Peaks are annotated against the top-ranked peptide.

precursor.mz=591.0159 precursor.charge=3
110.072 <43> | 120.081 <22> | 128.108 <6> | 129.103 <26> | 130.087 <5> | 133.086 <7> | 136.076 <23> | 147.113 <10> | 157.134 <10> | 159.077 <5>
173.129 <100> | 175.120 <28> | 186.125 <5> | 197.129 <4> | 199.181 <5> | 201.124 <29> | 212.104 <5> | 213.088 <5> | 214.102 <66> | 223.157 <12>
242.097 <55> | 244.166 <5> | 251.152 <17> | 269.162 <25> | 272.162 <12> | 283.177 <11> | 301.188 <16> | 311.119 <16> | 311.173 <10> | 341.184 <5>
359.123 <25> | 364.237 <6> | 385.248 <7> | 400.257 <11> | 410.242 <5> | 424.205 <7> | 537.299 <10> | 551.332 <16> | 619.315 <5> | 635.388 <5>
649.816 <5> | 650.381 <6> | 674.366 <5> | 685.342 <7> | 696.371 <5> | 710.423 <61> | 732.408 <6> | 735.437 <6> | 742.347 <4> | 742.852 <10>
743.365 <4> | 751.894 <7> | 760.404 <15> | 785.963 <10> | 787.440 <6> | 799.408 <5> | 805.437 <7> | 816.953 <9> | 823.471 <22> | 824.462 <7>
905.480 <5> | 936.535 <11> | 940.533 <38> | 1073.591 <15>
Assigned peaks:
- 110.07: H immonium
- 173.13: a2+
- 201.12: b2+
- 251.15: y2-H2O+
- 269.16: y2+
- 272.16: internal LTG
- 283.18: internal PGK
- 341.18: b4-H2O+
- 364.24: internal LIH
- 385.25: internal LTGI
- 537.30: y10++
- 551.33: y5+
- 650.38: y12++
- 735.44: y14++
- 785.96: y15++
- 805.44: y8-H2O+
- 936.54: y9+
- 1073.59: y10+
ID: SLTGILIHIGSQPGKHL 0.90
Modifications: none | Calculated mass: 1770.0152 Da | Mass error: +6.0 ppm | Share of listed intensity explained: 35% | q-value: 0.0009 | Source protein: Laminin subunit alpha-3 (LAMA3, Q16787) | Taxon: Homo sapiens | Neutral mass: 1770.026 Da | Peptide ends: one end was not made by the enzyme | Residues whose order the peaks leave open: S1-L2, G4-I5, I9-Q12, P13-K15, H16-L17

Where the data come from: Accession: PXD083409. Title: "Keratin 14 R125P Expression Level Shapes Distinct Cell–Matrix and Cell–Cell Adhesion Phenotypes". The sample analysed here came from Homo sapiens. Experimental condition: material: integrin adhesion complexes from keratinocytes; time: 72 h culture; extract: DTBP-crosslinked integrin adhesion complex isolation, in-gel trypsin digestion. The proteins had been digested by trypsin. Instrument | Q Exactive HF.